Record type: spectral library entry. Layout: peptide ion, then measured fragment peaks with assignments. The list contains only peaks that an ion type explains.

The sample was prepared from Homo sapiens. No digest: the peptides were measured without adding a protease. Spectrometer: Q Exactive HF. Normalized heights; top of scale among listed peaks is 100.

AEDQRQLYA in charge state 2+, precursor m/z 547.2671
136.076|33% = Imm-Y
173.092|9% = a2
201.087|13% = b2
253.119|21% = y2
728.334|40% = b6
778.424|14% = y6
813.424|50% = a7
841.419|100% = b7
893.450|46% = y7
976.486|16% = a8
1004.484|6% = b8
P(correct): 99%

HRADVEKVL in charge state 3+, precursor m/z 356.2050
102.055|4% = Imm-E
110.072|10% = Imm-H
132.102|17% = y1
231.171|2% = y2
266.173|2% = a2
277.142|5% = b2-NH3
294.168|10% = b2
337.210|3% = a3
463.206|5% = b4-NH3
480.233|100% = b4
551.306|7% = a5
562.275|3% = b5-NH3
579.302|34% = b5
680.350|38% = a6
691.318|5% = b6-NH3
708.345|90% = b6
818.429|12% = b7-H2O
836.440|30% = b7
907.513|47% = a8
917.497|17% = b8-H2O
935.508|30% = b8
1066.604|9% = prec
P(correct): 99%

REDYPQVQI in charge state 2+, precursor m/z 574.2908
101.071|4% = Imm-Q
132.102|2% = y1
136.076|11% = Imm-Y
226.119|6% = int. PQ
228.135|7% = int. QV
242.151|17% = y2-H2O
243.135|14% = y2-NH3
260.161|9% = y2
401.179|8% = b3
564.243|41% = b4
584.341|5% = y5
661.297|9% = b5
761.361|11% = a6
789.355|100% = b6
860.429|37% = a7
871.397|4% = b7-NH3
888.424|66% = b7
1016.482|16% = b8
P(correct): 99%

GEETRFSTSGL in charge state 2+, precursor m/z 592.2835
120.081|14% = Imm-F
132.102|29% = y1
159.077|24% = a2
187.072|29% = b2
189.124|51% = y2
276.156|21% = y3
573.265|19% = b5
720.334|14% = b6
767.407|16% = y7
807.367|36% = b7
868.455|39% = y8
880.420|15% = a8
890.403|14% = b8-H2O
908.414|68% = b8
967.451|16% = a9
977.435|32% = b9-H2O
995.446|88% = b9
997.498|64% = y9
1052.467|100% = b10
P(correct): 99%